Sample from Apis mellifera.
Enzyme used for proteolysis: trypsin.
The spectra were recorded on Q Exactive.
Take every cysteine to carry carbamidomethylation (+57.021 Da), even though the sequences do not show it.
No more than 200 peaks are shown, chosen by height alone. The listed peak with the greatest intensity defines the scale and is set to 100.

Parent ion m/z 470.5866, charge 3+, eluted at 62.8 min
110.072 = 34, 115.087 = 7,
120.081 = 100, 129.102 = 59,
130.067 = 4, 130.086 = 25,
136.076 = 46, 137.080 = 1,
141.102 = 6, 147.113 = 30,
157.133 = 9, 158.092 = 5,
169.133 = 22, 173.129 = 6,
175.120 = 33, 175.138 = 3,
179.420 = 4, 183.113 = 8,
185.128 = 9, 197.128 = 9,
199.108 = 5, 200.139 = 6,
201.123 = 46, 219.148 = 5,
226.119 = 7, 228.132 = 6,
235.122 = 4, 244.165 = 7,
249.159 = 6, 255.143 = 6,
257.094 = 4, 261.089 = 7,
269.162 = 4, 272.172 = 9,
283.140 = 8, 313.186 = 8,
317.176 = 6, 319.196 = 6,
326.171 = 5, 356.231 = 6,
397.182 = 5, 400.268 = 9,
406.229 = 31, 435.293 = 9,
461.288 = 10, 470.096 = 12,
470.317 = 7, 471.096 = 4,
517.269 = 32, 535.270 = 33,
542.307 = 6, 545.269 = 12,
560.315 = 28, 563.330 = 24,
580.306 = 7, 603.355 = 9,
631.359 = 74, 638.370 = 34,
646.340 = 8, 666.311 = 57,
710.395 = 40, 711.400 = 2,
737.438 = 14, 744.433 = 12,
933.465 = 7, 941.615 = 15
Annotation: {"147.113": "y_1 +K", "319.196": "y_3 +TA", "406.229": "y_4 +S", "535.270": "y_5 +E", "666.311": "y_6 +M", "356.231": "b_4", "560.315": "b_6 +FG", "631.359": "b_7 +A", "744.433": "b_8 +L", "129.102": "y_1-H2O", "130.086": "y_1-NH3", "200.139": "y_2-H2O", "201.123": "y_2-NH3", "517.269": "y_5-H2O", "226.119": "b_3-NH3", "542.307": "b_6-H2O", "603.355": "a_7", "157.133": "internal AL-CO", "185.128": "internal AL", "228.132": "internal GGL", "261.089": "internal ME", "120.081": "F immonium"}
Best candidate: KGGLFGALMESTAK
Confidence: high
Modified residues: none | Formula: C62H104N16O19S | Calculated monoisotopic mass: 1408.7384 Da | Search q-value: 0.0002 | Organism: Apis mellifera | Measured neutral mass: 1408.738 Da
Likely also present: VPAGGYLGELALVTHKPR [z=4] - y_1 175.120, b_2 197.128, y_2 272.172, y_3 400.268, b_6 545.269, y_5 638.370, y_6 737.438